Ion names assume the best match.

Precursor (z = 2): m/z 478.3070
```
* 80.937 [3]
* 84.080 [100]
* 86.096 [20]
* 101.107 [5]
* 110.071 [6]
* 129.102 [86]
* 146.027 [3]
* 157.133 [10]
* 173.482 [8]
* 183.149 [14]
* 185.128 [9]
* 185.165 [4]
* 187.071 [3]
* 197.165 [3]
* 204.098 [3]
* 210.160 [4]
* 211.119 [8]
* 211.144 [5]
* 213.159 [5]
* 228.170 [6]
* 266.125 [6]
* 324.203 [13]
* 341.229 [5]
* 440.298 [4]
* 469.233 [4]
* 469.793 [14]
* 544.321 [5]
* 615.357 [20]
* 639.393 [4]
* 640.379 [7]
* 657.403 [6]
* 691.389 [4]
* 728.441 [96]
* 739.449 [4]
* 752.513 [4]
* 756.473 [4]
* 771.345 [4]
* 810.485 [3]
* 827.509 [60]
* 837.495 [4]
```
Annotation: Imm-K-NH3 (84.080), y7 (728.441), y8 (827.509), Imm-L/I (86.096), y6 (615.357), precursor-NH3++ (469.793), int(LA-CO) (157.133), int(LA) (185.128), b2 (228.170), int(LAR) (341.229), y5 (544.321), int(VL) (213.159), a1 (101.107), b2-NH3 (211.144), b2-H2O (210.160), int(VL-CO) (185.165), int(VLAR) (440.298), b7 (752.513), y8-NH3 (810.485), y2 (204.098), y2-NH3 (187.071)
Likeliest peptide: KVLARIANA - very high
Mods: none
Molecular formula: C42H78N14O11
Calculated mass: 954.5974 Da
Explained intensity: 67%
Backbone bonds with an ion: 5 of 8
Protein match: Dual E2 ubiquitin-conjugating enzyme/E3 ubiquitin-protein ligase BIRC6 (BIRC6, Q9NR09)
Residues: 2356-2364
Protein's organism: Homo sapiens
Residues the ladder does not order: R5-A7, N8-A9

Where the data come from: The sample under study is from Homo sapiens. Recorded for this sample: run type: fraction series; strain: SK-N-MC expressing HLA-A*02:01; material: cells; health: Ewing sarcoma; treatment: interferon gamma; dose: 100 IU/mL; time: 24 h; extract: HLA class I peptides (bb7.2 immunoprecipitation); fraction: 3. Sample preparation did not include digestion with a protease. Fragmentation: HCD; instrument: Orbitrap Fusion.